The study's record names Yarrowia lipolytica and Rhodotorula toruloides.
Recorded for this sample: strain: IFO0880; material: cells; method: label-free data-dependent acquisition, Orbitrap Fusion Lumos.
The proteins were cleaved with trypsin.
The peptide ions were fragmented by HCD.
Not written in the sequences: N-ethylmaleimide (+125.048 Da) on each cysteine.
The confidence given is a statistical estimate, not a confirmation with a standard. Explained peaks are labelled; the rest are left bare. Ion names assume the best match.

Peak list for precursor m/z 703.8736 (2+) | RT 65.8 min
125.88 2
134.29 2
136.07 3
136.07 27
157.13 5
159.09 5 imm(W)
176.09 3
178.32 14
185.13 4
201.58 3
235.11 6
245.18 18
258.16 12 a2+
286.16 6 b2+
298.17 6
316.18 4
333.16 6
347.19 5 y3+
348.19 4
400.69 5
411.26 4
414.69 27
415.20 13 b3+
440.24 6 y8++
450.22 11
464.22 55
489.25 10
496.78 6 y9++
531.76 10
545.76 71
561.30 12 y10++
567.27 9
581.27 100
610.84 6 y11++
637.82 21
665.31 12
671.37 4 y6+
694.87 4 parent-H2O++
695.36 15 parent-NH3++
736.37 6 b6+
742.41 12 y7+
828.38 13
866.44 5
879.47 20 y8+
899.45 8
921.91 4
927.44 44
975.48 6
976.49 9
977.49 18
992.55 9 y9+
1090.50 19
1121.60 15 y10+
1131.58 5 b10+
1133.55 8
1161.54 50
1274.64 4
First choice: WVEIHANPLAEK
ID confidence: 0.99
Calculated monoisotopic mass: 1405.7354 Da
Neutral mass: 1405.733 Da
Termini: one end was not made by the enzyme
Stretches of unproven order: N7-L9, E11-K12